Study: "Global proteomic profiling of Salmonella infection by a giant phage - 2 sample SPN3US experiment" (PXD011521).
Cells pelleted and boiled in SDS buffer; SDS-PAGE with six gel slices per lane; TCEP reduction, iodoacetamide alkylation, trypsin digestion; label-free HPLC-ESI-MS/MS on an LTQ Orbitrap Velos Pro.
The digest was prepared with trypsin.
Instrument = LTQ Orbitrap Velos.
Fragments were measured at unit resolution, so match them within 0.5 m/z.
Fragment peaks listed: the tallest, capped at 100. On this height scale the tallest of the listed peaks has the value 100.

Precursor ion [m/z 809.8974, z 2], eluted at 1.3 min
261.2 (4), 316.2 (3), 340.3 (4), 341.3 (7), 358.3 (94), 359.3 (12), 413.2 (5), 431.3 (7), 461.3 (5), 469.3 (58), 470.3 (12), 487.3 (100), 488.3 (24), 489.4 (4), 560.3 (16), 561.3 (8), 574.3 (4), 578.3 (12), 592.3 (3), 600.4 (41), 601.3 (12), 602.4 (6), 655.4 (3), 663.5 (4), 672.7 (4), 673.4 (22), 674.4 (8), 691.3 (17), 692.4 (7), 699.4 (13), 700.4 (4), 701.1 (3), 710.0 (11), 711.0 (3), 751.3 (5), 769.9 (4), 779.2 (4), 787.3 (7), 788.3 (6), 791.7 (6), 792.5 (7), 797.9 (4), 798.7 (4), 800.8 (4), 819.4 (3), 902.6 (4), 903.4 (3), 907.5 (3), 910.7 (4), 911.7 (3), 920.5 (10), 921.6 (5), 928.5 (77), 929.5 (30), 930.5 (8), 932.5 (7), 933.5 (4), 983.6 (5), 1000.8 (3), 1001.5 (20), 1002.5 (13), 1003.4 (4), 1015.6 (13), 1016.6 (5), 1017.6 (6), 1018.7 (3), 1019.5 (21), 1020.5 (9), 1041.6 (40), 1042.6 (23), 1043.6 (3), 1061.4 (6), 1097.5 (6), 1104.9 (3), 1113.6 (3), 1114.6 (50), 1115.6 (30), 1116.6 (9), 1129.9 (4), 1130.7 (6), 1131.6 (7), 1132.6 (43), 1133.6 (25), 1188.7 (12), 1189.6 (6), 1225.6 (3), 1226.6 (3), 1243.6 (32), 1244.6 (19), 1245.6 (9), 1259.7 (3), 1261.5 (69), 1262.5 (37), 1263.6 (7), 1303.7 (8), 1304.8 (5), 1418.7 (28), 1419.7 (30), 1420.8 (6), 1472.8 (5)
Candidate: TVDDFINDVIEPNK (prob. 0.99)
Mods: none
Molecular formula: C71H111N17O26
Monoisotopic mass: 1617.7886 Da
Explained intensity: 75%
Backbone bonds with an ion: 11 of 13
Observed mass: 1617.780 Da
Order not shown by the fragments: T1-V2, N7-D8
Assignments: 261.2 -> y2; 316.2 -> b3; 340.3 -> y3-H2O; 341.3 -> y3-NH3; 358.3 -> y3; 359.3 -> y3 isotope; 413.2 -> b4-H2O; 431.3 -> b4; 487.3 -> y4; 488.3 -> y4 isotope; 560.3 -> b5-H2O; 578.3 -> b5; 600.4 -> y5; 601.3 -> y5 isotope; 663.5 -> a6; 673.4 -> b6-H2O; 674.4 -> b6-H2O isotope; 691.3 -> b6; 692.4 -> b6 isotope; 699.4 -> y6; 700.4 -> y6 isotope; 710.0 -> y12++; 920.5 -> b8; 921.6 -> b8 isotope; 928.5 -> y8; 929.5 -> y8 isotope; 1001.5 -> b9-H2O; 1002.5 -> b9-H2O isotope; 1019.5 -> b9; 1020.5 -> b9 isotope; 1041.6 -> y9; 1042.6 -> y9 isotope; 1114.6 -> b10-H2O; 1115.6 -> b10-H2O isotope; 1132.6 -> b10; 1133.6 -> b10 isotope; 1188.7 -> y10; 1189.6 -> y10 isotope; 1243.6 -> b11-H2O; 1261.5 -> b11; 1262.5 -> b11 isotope; 1303.7 -> y11; 1304.8 -> y11 isotope; 1418.7 -> y12; 1419.7 -> y12 isotope; 1472.8 -> b13